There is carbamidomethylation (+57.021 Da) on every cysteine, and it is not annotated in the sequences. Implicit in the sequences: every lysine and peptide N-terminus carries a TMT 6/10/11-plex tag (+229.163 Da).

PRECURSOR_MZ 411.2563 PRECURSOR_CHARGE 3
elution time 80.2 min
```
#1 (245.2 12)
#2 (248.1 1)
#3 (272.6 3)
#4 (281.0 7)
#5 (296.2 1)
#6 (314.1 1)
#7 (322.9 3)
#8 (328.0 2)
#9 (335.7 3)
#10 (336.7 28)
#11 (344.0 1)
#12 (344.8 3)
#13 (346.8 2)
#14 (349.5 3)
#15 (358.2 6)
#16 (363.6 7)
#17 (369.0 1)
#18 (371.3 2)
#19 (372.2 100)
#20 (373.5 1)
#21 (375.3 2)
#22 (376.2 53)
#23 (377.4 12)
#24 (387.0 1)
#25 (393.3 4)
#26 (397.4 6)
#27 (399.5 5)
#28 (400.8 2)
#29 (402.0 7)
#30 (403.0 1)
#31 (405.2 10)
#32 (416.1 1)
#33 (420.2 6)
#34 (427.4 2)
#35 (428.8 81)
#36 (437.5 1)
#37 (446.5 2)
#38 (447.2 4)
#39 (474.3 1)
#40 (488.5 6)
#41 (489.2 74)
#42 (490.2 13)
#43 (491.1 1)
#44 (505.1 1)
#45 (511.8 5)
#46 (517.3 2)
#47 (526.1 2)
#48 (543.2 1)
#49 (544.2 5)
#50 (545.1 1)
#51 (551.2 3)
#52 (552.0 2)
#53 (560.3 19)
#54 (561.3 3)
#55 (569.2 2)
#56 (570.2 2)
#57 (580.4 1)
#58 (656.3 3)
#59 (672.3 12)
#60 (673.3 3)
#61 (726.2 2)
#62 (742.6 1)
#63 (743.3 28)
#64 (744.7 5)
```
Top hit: M(ox)LPTPAK
ID confidence: favoured, 80%
Other candidates: nothing close
Fragment matches:
m/z 376.2: y_1
m/z 447.2: y_2
m/z 544.2: y_3
m/z 272.6: y_3^2+
m/z 372.2: y_5^2+
m/z 344.8: b_4^2+
m/z 393.3: b_5^2+
m/z 358.2: y_1-H2O
m/z 428.8: b_6^2+ or y_6^2+
m/z 405.2: p-H2O^3+
m/z 545.1: y_3 isotope

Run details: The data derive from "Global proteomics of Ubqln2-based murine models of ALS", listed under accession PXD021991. Species in the dataset: Homo sapiens and Mus musculus. Experimental condition: material: hippocampus; tmt channels: Ubqln2 knockout and wild type littermates mixed; method: TMT10-plex SPS-MS3, Orbitrap Fusion; fraction: 5. Enzymatic digestion was performed using trypsin. Precursors were fragmented using CID. MS2 resolution: low (0.5 m/z tolerance).